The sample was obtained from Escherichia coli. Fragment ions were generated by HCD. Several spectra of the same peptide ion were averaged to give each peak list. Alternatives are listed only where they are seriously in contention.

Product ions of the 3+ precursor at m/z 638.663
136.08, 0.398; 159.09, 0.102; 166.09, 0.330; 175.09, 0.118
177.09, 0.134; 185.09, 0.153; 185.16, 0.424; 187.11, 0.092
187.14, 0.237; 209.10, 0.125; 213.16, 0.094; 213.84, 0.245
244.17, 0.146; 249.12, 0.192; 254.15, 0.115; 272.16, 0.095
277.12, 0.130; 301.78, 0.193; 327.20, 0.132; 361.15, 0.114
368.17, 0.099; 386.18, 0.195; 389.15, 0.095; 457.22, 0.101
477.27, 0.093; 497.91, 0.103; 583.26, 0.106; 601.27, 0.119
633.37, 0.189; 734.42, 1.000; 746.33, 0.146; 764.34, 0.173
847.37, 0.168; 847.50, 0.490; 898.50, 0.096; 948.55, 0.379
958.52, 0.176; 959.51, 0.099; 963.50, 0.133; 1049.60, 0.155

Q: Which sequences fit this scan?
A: FTHAGSYTTTITRPTLF
Match probability: 0.99
Next best: none close

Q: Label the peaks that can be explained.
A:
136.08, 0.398 imm. Y; 159.09, 0.102 unknown; 166.09, 0.330 y1; 175.09, 0.118 unknown
177.09, 0.134 unknown; 185.09, 0.153 unknown; 185.16, 0.424 unknown; 187.11, 0.092 unknown
187.14, 0.237 unknown; 209.10, 0.125 internal HA; 213.16, 0.094 unknown; 213.84, 0.245 unknown
244.17, 0.146 unknown; 249.12, 0.192 b2; 254.15, 0.115 unknown; 272.16, 0.095 unknown
277.12, 0.130 unknown; 301.78, 0.193 unknown; 327.20, 0.132 unknown; 361.15, 0.114 unknown
368.17, 0.099 b3-18; 386.18, 0.195 b3; 389.15, 0.095 unknown; 457.22, 0.101 b4
477.27, 0.093 y4; 497.91, 0.103 unknown; 583.26, 0.106 b6-18; 601.27, 0.119 b6
633.37, 0.189 y5; 734.42, 1.000 y6; 746.33, 0.146 b7-18; 764.34, 0.173 b7
847.37, 0.168 b8-18; 847.50, 0.490 y7; 898.50, 0.096 unknown; 948.55, 0.379 y8
958.52, 0.176 unknown; 959.51, 0.099 unknown; 963.50, 0.133 unknown; 1049.60, 0.155 y9

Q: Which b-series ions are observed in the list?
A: b2, b3, b4, b6 and b7.

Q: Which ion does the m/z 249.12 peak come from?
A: That peak, m/z 249.12, is b2: the first 2 residues (FT), charge 1+.

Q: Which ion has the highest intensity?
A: The peak at m/z 734.42 is assigned to y6, which represents the last 6 residues (TRPTLF), charge 1+.